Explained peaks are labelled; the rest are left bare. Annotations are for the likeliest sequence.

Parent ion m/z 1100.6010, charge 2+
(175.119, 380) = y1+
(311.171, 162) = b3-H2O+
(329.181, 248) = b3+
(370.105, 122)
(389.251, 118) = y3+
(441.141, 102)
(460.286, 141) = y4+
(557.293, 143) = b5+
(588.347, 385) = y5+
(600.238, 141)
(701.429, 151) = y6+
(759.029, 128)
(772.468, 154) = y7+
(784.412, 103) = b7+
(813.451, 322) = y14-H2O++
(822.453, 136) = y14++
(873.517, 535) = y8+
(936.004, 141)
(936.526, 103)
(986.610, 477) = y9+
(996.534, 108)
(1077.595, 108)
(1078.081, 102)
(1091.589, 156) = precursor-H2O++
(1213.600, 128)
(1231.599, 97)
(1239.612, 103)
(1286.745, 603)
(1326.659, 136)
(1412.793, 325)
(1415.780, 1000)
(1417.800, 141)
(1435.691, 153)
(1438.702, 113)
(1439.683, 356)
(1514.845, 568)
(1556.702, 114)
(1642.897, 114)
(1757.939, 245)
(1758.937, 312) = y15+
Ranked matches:
1. LSQLDQVEK(+58.01)DLTALQATIR (prob. 70%)
Measured neutral mass: 2199.187 Da

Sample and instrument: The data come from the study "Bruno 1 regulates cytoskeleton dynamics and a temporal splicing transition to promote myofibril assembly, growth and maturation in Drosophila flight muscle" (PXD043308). Sample origin: Drosophila melanogaster. Conditions of this sample: material: flight muscle. The protease here was trypsin. How were the spectra acquired? On Q Exactive HF, using HCD.